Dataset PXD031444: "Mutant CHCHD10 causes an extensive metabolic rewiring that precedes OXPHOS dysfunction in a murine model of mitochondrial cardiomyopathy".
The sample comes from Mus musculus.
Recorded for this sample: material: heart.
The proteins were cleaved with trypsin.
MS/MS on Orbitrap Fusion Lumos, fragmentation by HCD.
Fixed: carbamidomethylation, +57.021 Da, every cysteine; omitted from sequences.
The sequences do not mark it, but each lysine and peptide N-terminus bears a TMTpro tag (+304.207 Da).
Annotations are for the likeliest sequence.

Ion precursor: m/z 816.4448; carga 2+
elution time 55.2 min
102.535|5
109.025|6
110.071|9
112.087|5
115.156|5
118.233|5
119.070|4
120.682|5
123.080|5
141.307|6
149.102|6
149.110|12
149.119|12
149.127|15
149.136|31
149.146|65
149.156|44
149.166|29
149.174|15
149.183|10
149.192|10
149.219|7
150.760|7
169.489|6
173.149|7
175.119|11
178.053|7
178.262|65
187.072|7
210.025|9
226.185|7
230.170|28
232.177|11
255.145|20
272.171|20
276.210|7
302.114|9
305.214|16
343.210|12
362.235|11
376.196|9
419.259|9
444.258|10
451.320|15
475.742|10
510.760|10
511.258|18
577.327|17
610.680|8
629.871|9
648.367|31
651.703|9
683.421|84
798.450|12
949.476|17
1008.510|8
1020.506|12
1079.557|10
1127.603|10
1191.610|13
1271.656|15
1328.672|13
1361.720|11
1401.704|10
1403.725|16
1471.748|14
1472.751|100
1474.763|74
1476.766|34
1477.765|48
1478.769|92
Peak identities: 175.12 y(1); 272.17 y(2); 343.21 y(3); 683.42 y(7); 798.45 y(8); 362.24 b(1); 419.26 b(2); 577.33 b(4); 648.37 b(5); 949.48 b(7); 1020.51 b(8); 255.15 y(2)-NH3; 1271.66 b(11)-H2O; 112.09 immonium R-NH3; 305.21 cleaved tag
Putative peptide: GGSAAWDAVAVAPR - 99%
Mods: only the fixed ones | Molecular formula: C66[13C]7H115N19[15N]2O21 | Monoisotopic mass: 1630.8752 Da | Precursor mass error: -0.1 ppm | Bonds covered: 10 of 13 | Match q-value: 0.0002 | Source protein: PGC-1 and ERR-induced regulator in muscle protein 1 (Perm1, Q149B8) | Residues: 549-562 | Precursor neutral mass: 1630.875 Da | Order taken from the database: S3-A4, V9-V11